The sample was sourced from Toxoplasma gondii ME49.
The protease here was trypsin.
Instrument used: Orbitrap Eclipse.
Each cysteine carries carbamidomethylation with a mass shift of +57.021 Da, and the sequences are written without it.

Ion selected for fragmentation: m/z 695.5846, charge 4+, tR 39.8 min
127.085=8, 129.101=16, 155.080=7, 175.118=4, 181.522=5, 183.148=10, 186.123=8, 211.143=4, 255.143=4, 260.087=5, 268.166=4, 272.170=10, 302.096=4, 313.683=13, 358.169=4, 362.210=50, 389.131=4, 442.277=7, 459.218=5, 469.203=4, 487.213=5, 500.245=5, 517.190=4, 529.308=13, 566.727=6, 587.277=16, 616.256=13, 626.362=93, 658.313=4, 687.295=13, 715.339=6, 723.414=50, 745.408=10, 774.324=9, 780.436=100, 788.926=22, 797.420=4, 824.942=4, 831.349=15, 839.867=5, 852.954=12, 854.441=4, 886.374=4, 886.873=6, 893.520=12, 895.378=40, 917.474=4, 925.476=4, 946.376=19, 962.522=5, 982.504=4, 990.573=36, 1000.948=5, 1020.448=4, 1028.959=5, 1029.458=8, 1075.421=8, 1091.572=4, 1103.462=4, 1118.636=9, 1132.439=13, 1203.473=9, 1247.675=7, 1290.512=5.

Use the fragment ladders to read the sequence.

Given a precursor m/z of 695.5846 and a charge of 4+, the neutral mass equals 2778.309 Da.

y ladder from the C-terminus, baseline water + proton = 19.018:
y1 175.118: +156.100 = R
y2 272.170: +97.052 = P
y4 442.277: +170.107 = maybe A + V, or G + L/I; order not shown
y5 529.308: +87.031 = S
y6 626.362: +97.054 = P
y7 723.414: +97.052 = P
y8 780.436: +57.022 = G
y9 893.520: +113.084 = L/I
y10 990.573: +97.053 = P
y11 1118.636: +128.063 = Q
y12 1247.675: +129.039 = E
From the last y ion to the whole peptide (MH+): 1531.64 = an unread stretch

The b ions, taken from the N-terminus, build up from a proton (1.007):
b2 186.123: +185.116 = maybe G + K; order not shown
b4 358.169: +172.046 = maybe D + G; order not shown
b5 487.213: +129.044 = E
b6 616.256: +129.043 = E
b7 687.295: +71.039 = A
b8 774.324: +87.029 = S
b9 831.349: +57.025 = G
b10 946.376: +115.027 = D
b11 1075.421: +129.045 = E
b12 1132.439: +57.018 = G
b13 1203.473: +71.034 = A
b14 1290.512: +87.039 = S

From b 1290.512, y 1247.675 and the neutral mass: 242.14 = maybe E + L/I, or K + N; order not shown

That gives <gap 185.116><gap 172.046>EEASGDEGAS<gap 242.14>EQPLGPPS<gap 170.107>PR; these steps do not settle the rest. Any L could be I.

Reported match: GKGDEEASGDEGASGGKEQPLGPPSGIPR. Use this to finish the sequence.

Gap 185.116 -> GK (185.116)
Gap 172.046 -> GD (172.048)
Gap 242.14 -> GGK (242.138)
Gap 170.107 -> GI (170.106)
Whole peptide: calculated 2778.306 Da, measured 2778.309.

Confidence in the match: 0.99
Matched peaks:
175.118,y1 +R
272.170,y2 +P
442.277,y4 +GI
529.308,y5 +S
626.362,y6 +P
313.683,y6++
723.414,y7 +P
362.210,y7++
780.436,y8 +G
893.520,y9 +L
990.573,y10 +P
1118.636,y11 +Q
1247.675,y12 +E
745.408,y15++ +GGK
788.926,y16++ +S
852.954,y18++ +GA
917.474,y19++ +E
186.123,b2 +GK
358.169,b4 +GD
487.213,b5 +E
616.256,b6 +E
687.295,b7 +A
774.324,b8 +S
831.349,b9 +G
946.376,b10 +D
1075.421,b11 +E
1132.439,b12 +G
566.727,b12++
1203.473,b13 +A
1290.512,b14 +S
895.378,b19++
1028.959,b22++ +PLG
255.143,y2-NH3
469.203,b5-H2O
886.374,b19-H2O++
886.873,b19-NH3++
1020.448,b22-NH3++
459.218,a5
127.085,internal GP-CO
155.080,internal GP
183.148,internal PL-CO
211.143,internal PL
260.087,internal SGD
268.166,internal PLG
302.096,internal GDE
389.131,internal SGDE
1029.458,b22++ isotope